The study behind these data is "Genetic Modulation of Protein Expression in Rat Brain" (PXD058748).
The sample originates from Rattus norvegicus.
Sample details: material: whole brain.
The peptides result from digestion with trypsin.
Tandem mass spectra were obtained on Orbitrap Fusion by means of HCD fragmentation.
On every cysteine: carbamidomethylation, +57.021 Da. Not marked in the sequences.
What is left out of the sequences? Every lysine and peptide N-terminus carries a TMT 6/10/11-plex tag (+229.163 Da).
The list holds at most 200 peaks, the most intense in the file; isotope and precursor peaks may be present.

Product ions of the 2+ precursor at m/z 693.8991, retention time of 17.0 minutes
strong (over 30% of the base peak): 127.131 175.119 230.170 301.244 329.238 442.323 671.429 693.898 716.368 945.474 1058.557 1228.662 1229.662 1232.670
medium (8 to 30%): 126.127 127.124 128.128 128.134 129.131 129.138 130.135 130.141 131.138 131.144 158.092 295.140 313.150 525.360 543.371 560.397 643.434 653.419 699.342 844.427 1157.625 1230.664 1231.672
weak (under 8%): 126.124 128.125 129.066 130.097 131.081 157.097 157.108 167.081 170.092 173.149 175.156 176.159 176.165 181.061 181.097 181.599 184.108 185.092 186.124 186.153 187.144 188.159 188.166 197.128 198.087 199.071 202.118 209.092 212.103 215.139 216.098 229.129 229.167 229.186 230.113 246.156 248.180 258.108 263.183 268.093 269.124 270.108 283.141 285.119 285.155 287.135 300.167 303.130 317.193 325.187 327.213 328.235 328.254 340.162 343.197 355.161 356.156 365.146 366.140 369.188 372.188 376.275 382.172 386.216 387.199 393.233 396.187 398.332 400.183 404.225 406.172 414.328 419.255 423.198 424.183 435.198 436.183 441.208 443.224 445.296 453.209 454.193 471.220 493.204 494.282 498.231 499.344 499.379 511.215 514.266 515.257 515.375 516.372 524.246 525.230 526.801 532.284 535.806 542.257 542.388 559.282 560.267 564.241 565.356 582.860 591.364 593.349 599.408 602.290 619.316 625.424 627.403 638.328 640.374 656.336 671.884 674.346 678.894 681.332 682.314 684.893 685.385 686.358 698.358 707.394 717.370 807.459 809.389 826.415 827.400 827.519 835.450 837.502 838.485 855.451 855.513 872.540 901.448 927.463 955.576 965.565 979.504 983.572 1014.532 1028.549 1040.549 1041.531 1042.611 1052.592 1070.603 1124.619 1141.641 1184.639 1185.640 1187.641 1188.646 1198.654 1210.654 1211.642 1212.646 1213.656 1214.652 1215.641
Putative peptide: VLTQPSQSAAR, 99%
PTMs: only the fixed ones
Chemical formula: C56[13C]4H104N17[15N]O19
Calculated mass: 1385.7830 Da
Precursor error: +0.5 ppm
Intensity explained: 74%
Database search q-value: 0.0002
Observed mass: 1385.784 Da
Assigned peaks:
intact tag: 230.170
prec^2: 693.898
b1: 329.238
b4: 671.429
y10: 1058.557
a1: 301.244
y7: 716.368
b2: 442.323
tag reporter: 127.131
y1: 175.119
y9: 945.474
b3: 543.371
tag reporter: 126.127
tag reporter: 130.135
tag reporter: 130.141
tag reporter: 128.134
tag reporter: 129.131
tag reporter: 128.128
tag reporter: 127.124
tag reporter: 131.138
tag reporter: 131.144
tag reporter: 129.138
y7-NH3: 699.342
internal QPS: 313.150
a4: 643.434
b3-H2O: 525.360
b4-H2O: 653.419
y8: 844.427
internal QPS-H2O: 295.140
y1-NH3: 158.092
b6: 855.513
y4: 404.225
y2-NH3: 229.129
prec-H2O^2: 684.893
y8-NH3: 827.400
internal PSQS: 400.183
y3: 317.193
a2: 414.328
internal PSQSAA: 542.257
y3-NH3: 300.167
internal SQ: 216.098
internal TQ: 230.113
internal PSQSA: 471.220
y6: 619.316
b7: 983.572
y7-H2O: 698.358
y2: 246.156
a3: 515.375
internal TQ-CO: 202.118
y10-H2O: 1040.549
b6-H2O: 837.502
y5: 532.284
b8: 1070.603
internal PS-CO: 157.097
prec-NH3^2: 685.385
y4-NH3: 387.199
y9-H2O: 927.463
internal PS: 185.092
y5-NH3: 515.257
internal SQ-H2O: 198.087
y8-H2O: 826.415
internal LTQ-H2O: 325.187
y10-NH3: 1041.531
b9: 1141.641
internal LT-H2O: 197.128
a7: 955.576
internal PS-H2O: 167.081
a8: 1042.611
internal LTQ: 343.197
internal SQS-H2O: 285.119
a6: 827.519
internal TQ-H2O: 212.103
internal QSA-H2O: 269.124
b8-H2O: 1052.592
internal LT: 215.139
internal SQS: 303.130
y4-H2O: 386.216
tag reporter: 128.125
b7-H2O: 965.565
y1-H2O: 157.108
y7+i: 717.370
b9-NH3: 1124.619
tag reporter: 126.124
y6-NH3: 602.290
internal QSA: 287.135
internal QPSQ: 441.208
internal LT-CO: 187.144
b6-NH3: 838.485